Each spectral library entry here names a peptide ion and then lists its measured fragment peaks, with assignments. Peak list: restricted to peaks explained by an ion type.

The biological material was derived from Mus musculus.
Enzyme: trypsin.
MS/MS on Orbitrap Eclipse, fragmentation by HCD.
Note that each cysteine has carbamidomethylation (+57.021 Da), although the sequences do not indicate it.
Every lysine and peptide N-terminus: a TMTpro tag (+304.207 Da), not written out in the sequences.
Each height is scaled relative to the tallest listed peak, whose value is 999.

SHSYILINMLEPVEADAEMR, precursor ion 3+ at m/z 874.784
136.076 151 immonium Y
175.119 146 y1
265.157 238 b2²⁺
299.668 276 b3-H2O²⁺
306.160 264 y2
308.673 514 b3²⁺
326.172 108 internal-EPV
381.199 563 b4-H2O²⁺
390.204 999 b4²⁺
446.747 662 b5²⁺
503.289 509 b6²⁺
506.240 286 y4
598.326 127 b3-H2O
616.338 212 b3
692.302 95 y6
779.400 298 b4
892.488 173 b5
1005.571 198 b6
1017.468 793 y9
1146.510 148 y10
1147.515 153 y10 13C
1259.593 95 y11
1504.675 141 y13
Probability correct: 0.99

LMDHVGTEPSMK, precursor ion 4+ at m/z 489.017
110.071 334 immonium H
157.097 50 internal-VG
185.092 35 internal-PS
305.215 115 cleaved tag
390.304 34 a1
392.211 33 b4-H2O²⁺
401.217 678 b4²⁺
418.299 170 b1
450.751 193 b5²⁺
451.320 999 y1
479.262 213 b6²⁺
520.780 343 b7-H2O²⁺
529.786 120 b7²⁺
549.340 64 b2
582.361 318 y2
585.302 173 b8-H2O²⁺
594.307 249 b8²⁺
664.367 787 b3
669.394 150 y3
677.344 48 b10-H2O²⁺
773.431 55 a4
801.426 252 b4
900.496 37 b5
Probability correct: 0.99